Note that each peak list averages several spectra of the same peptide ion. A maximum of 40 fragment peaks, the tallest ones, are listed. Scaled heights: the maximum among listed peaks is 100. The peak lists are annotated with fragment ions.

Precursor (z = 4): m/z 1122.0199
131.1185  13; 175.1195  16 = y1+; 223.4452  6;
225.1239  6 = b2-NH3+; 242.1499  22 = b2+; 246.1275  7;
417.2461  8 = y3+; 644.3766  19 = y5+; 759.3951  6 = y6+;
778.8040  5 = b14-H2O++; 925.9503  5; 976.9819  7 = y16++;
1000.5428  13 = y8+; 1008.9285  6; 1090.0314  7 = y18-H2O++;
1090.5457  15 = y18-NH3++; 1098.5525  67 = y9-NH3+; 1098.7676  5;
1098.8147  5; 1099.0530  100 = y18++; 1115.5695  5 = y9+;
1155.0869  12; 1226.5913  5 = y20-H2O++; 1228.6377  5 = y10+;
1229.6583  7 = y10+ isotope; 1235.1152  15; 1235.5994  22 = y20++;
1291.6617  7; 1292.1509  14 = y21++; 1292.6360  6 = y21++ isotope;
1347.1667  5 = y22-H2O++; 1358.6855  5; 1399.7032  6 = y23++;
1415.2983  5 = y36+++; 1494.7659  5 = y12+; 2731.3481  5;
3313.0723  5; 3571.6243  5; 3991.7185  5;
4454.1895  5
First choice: IQSGGC(cam)AIHC(cam)QDC(cam)SISQLC(cam)IPFTLN(deam)EHELDQLDNIIER
Probability: 0.85
Runners-up: n/a
Theoretical neutral mass: 4484.0505 Da; Share of listed intensity explained: 77%; Bonds covered: 14 of 37; From protein: Fumarate and nitrate reduction regulatory protein (fnr, P0A9E5); Protein positions: 11-48

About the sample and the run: The specimen is from Escherichia coli. Fragmentation type: HCD.